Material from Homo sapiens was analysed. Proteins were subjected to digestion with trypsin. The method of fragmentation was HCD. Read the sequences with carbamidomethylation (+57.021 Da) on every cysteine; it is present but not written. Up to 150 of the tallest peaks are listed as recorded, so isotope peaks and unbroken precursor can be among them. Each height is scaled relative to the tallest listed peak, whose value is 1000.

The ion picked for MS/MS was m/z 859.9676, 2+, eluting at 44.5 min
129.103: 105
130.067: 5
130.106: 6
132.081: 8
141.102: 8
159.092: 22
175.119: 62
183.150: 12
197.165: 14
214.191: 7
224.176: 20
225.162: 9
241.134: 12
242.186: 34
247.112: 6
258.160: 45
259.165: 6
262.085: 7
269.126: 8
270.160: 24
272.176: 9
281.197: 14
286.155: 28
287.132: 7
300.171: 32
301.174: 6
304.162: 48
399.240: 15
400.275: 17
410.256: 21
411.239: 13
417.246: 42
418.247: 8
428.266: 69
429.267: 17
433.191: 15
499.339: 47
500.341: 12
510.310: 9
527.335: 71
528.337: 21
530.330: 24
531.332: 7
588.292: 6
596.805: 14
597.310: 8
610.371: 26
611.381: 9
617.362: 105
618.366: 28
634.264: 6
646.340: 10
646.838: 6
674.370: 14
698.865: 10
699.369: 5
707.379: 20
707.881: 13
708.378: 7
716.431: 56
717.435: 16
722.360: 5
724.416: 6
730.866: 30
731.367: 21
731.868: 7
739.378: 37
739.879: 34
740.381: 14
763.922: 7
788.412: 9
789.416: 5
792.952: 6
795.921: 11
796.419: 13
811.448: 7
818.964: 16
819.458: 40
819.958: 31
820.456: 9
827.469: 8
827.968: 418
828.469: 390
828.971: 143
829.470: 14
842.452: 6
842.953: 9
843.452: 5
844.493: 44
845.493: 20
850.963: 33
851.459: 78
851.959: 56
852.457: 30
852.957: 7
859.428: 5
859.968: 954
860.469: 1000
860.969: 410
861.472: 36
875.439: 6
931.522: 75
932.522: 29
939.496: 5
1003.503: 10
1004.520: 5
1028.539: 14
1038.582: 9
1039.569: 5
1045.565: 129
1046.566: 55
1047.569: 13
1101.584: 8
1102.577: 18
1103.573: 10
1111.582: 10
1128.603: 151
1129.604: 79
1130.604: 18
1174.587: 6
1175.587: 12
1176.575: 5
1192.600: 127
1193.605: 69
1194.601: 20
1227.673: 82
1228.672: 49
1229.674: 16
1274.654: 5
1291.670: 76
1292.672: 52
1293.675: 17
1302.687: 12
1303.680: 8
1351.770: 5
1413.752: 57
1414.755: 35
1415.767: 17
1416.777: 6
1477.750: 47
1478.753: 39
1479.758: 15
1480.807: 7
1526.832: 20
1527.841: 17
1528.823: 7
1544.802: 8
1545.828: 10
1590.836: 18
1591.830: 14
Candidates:
1. KLWVM[Oxidation]NSQVSLIER 0.99
Formula: C76H127N21O22S
Error: +1.2 ppm
Matched intensity: 92%
Bond coverage: 13 of 13
Taxon: Homo sapiens
Interpreted peaks: y1 175.119 | y2 304.162 | y3 417.246 | y4 530.330 | y5 617.362 | y6 716.431 | y7 844.493 | y8 931.522 | y9 1045.565 | y10 1192.600 | y10²⁺ 596.805 | y11 1291.670 | y11²⁺ 646.340 | y12 1477.750 | y12²⁺ 739.378 | y13 1590.836 | y13²⁺ 795.921 | b2 242.186 | b3 428.266 | b4 527.335 | b5 674.370 | b6 788.412 | b7 875.439 | b8 1003.503 | b9 1102.577 | b11 1302.687 | y2-H2O 286.155 | y2-NH3 287.132 | y3-H2O 399.240 | y7-NH3 827.469 | y9-NH3 1028.539 | y10-CH4SO 1128.603 | y10-H2O 1174.587 | y10-NH3²⁺ 588.292 | y11-CH4SO 1227.673 | y11-NH3 1274.654 | y12-CH4SO 1413.752 | y12-CH4SO²⁺ 707.379 | y12-NH3²⁺ 730.866 | y13-CH4SO 1526.832 | y13-CH4SO²⁺ 763.922 | b2-H2O 224.176 | b2-NH3 225.162 | b3-H2O 410.256 | b3-NH3 411.239 | b4-NH3 510.310 | b5-CH4SO 610.371 | b6-CH4SO 724.416 | b7-CH4SO 811.448 | b12-CH4SO 1351.770 | a2 214.191 | a3 400.275 | a4 499.339 | precursor-CH4SO²⁺ 827.968 | precursor-H2O²⁺ 850.963 | precursor-NH3²⁺ 851.459 | precursor²⁺ 859.968 | internal VM[Oxidation] 247.112 | internal M[Oxidation]N 262.085 | internal LW-CO 272.176 | internal LW 300.171 | internal WVM[Oxidation] 433.191 | immonium W 159.092 | internal LW 13C 301.174 | y3 13C 418.247 | b3 13C 429.267 | a4 13C 500.341 | b4 13C 528.337 | y4 13C 531.332 | y10²⁺ 13C 597.310 | y5 13C 618.366 | y11²⁺ 13C 646.838 | y12-CH4SO²⁺ 13C 707.881 | y12-CH4SO²⁺ 13C2 708.378 | y6 13C 717.435 | y12-NH3²⁺ 13C 731.367 | y12-NH3²⁺ 13C2 731.868 | y12²⁺ 13C 739.879 | y12²⁺ 13C2 740.381 | b6 13C 789.416 | y13²⁺ 13C 796.419 | precursor-CH4SO²⁺ 13C 828.469 | precursor-CH4SO²⁺ 13C2 828.971 | precursor-CH4SO²⁺ 13C3 829.470 | y7 13C 845.493 | precursor-NH3²⁺ 13C 851.959 | precursor-NH3²⁺ 13C2 852.457 | precursor-NH3²⁺ 13C3 852.957 | precursor²⁺ 13C 860.469 | precursor²⁺ 13C2 860.969 | precursor²⁺ 13C3 861.472 | y8 13C 932.522 | y9 13C 1046.566 | y9 13C2 1047.569 | b9 13C 1103.573 | y10-CH4SO 13C 1129.604 | y10-CH4SO 13C2 1130.604 | y10 13C 1193.605 | y10 13C2 1194.601 | y11-CH4SO 13C 1228.672 | y11-CH4SO 13C2 1229.674 | y11 13C 1292.672 | y11 13C2 1293.675 | b11 13C 1303.680 | y12-CH4SO 13C 1414.755 | y12-CH4SO 13C2 1415.767 | y12-CH4SO 13C3 1416.777 | y12 13C 1478.753 | y12 13C2 1479.758 | y13-CH4SO 13C 1527.841 | y13 13C 1591.830